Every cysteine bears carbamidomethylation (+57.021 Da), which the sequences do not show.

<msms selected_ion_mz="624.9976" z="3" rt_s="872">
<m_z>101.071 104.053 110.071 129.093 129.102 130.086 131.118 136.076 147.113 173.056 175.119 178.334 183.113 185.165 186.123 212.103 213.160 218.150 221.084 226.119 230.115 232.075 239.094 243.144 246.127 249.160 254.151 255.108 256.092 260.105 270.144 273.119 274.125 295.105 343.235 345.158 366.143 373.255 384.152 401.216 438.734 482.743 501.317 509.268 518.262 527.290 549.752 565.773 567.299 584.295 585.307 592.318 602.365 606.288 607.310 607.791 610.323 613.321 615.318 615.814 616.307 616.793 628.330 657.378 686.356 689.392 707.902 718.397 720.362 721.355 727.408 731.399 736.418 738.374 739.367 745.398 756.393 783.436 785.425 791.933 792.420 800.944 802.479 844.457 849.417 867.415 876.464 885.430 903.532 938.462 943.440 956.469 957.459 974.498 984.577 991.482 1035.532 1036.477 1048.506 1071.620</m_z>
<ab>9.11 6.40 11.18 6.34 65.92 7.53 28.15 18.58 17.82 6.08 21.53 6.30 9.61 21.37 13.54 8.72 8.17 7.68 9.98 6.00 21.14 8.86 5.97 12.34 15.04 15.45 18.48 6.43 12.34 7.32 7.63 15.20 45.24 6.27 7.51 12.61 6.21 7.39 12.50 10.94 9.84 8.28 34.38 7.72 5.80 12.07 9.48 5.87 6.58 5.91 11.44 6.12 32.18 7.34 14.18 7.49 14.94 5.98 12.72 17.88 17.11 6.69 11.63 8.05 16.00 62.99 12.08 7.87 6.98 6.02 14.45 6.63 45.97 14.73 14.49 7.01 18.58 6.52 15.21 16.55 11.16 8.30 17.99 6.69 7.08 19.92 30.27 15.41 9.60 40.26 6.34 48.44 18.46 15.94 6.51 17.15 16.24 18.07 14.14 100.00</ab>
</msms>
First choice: GDTQGTGGKPATLSTGAVVR
Confidence: 0.99
Modifications: none | Monoisotopic mass: 1871.9701 Da | Cleavages seen: 12 of 19 | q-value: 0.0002 | Protein match: Elongation factor P (efp, Q9KNS1) | Location: 144-163 | Organism: Vibrio cholerae | Observed mass: 1871.971 Da
Annotated peaks: 101.071 = imm Q, 173.056 = b2, 175.119 = y1, 212.103 = internal TGA-H2O, 230.115 = internal TGA, 243.144 = internal GGK, 256.092 = b3-H2O, 270.144 = internal PAT, 273.119 = internal GTGG, 373.255 = y3, 384.152 = b4-H2O, 501.317 = y5, 584.295 = b13-NH3++, 602.365 = y6, 657.378 = y14++, 689.392 = y7, 707.902 = y15++, 727.408 = y16-H2O++, 736.418 = y16++, 791.933 = y17-NH3++, 802.479 = y8, 903.532 = y9, 1071.620 = y11

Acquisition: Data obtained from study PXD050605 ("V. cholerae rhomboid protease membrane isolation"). In terms of species, the sample is from Vibrio cholerae O1 biovar El Tor str. N16961. Protease for the digest: trypsin. Spectra from Orbitrap Fusion Lumos.